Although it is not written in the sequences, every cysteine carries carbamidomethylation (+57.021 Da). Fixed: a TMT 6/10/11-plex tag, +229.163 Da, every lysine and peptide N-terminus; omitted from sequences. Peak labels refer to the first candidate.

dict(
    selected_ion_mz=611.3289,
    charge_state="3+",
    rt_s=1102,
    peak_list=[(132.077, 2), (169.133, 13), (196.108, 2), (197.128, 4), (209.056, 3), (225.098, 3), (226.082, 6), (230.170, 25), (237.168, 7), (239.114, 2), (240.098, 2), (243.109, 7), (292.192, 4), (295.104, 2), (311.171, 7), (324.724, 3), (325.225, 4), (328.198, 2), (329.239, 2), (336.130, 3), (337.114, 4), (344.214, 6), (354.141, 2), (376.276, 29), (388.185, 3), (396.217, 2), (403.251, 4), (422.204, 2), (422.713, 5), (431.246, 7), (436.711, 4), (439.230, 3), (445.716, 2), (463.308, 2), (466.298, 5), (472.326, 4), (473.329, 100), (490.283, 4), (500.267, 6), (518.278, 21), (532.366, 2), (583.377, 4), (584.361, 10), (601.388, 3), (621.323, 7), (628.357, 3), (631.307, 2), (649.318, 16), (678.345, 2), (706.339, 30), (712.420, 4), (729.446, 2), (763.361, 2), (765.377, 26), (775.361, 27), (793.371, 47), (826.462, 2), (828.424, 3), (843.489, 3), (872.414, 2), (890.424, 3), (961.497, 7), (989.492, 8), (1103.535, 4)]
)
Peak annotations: y1 at 376.276; y2 at 473.329; y2 2+ at 237.168; y3 at 601.388; y4 at 729.446; y5 at 843.489; b1 at 344.214; b2 at 431.246; b3 at 518.278; b4 at 649.318; b5 at 706.339; b6 at 793.371; b7 at 890.424; b8 at 989.492; b9 at 1103.535; y3-H2O at 583.377; y3-NH3 at 584.361; y4-NH3 at 712.420; y5-NH3 at 826.462; b3-H2O at 500.267; b4-H2O at 631.307; b6-H2O at 775.361; b7-H2O at 872.414; a2 at 403.251; a3 at 490.283; a4 at 621.323; a5 at 678.345; a6 at 765.377; a8 at 961.497; internal PV-CO at 169.133; internal PV at 197.128; internal NQ at 243.109; internal PVN at 311.171; internal PVNQ at 439.230; intact tag at 230.170
What it could be:
  NSSMGSPVNQQPK (confidence 99%)
PTMs: only the fixed ones; Mass error: -0.8 ppm; Share of listed intensity explained: 84%; Backbone bonds with an ion: 12 of 12; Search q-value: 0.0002; Neutral mass: 1830.965 Da

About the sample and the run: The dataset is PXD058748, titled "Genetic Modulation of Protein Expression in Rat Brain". The sample was taken from Rattus norvegicus. Digestion enzyme: trypsin. Spectra were recorded on Orbitrap Fusion using HCD fragmentation.